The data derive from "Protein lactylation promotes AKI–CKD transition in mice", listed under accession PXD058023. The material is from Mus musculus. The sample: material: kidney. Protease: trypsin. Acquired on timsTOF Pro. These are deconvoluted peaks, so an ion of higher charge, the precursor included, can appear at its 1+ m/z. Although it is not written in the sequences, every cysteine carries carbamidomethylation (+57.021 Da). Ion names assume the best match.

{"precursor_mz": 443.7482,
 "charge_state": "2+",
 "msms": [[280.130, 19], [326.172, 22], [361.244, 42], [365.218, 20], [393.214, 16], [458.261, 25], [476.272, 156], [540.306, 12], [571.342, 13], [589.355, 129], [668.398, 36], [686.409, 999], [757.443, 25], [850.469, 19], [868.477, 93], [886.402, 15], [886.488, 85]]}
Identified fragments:
280.130: b3-H2O+
326.172: int(PID)
361.244: y2+
393.214: b4-H2O+
458.261: y3-H2O+
476.272: y3+
540.306: int(PIDK[hydroxyisobutyryl])
571.342: y4-H2O+
589.355: y4+
668.398: y5-H2O+
686.409: y5+
757.443: y6+
886.488: precursor+
Assignment: EAPIDK[hydroxyisobutyryl]K
Certainty: 0.80
Next best: another sequence or form (prob. 0.20)
Precursor neutral mass: 885.482 Da